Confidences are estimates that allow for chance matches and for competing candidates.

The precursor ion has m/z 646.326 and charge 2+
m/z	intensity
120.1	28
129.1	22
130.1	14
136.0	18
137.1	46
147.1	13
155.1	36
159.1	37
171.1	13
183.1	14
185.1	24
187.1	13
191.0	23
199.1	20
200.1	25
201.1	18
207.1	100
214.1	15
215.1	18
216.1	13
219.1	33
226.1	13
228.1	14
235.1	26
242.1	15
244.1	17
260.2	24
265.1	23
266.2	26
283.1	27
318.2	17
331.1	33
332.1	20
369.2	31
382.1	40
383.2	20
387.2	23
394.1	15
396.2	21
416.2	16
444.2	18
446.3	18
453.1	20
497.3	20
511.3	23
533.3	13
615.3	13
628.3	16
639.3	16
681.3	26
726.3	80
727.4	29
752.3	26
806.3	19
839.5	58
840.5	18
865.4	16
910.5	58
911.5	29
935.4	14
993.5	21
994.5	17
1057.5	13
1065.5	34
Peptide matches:
1. SFM[+15.9949]ALSQDIQK[+8.0142] (almost certain)
Molecular formula: C49[13C]6H90N12[15N]2O19S
Protein: Caprin-1 (CAPRIN1, Q14444)
Location: 115-125
Species: Homo sapiens
Order not shown by the fragments: S1-F2
Marked peaks:
m/z 120.1: imm F
m/z 137.1: y1-18
m/z 155.1: y1
m/z 207.1: a2
m/z 235.1: b2
m/z 265.1: y2-18
m/z 266.2: y2-17
m/z 283.1: y2
m/z 382.1: b3
m/z 396.2: y3
m/z 453.1: b4
m/z 511.3: y4
m/z 639.3: y5
m/z 726.3: y6
m/z 727.4: y6 isotope
m/z 839.5: y7
m/z 840.5: y7 isotope
m/z 910.5: y8
m/z 911.5: y8 isotope
m/z 1057.5: y9

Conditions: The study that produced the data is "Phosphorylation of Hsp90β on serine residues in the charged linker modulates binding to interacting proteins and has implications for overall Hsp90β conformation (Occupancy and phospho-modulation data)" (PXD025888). The sample analysed here came from Homo sapiens. Acquisition instrument: Orbitrap Fusion. Fragment tolerance: 0.5 m/z.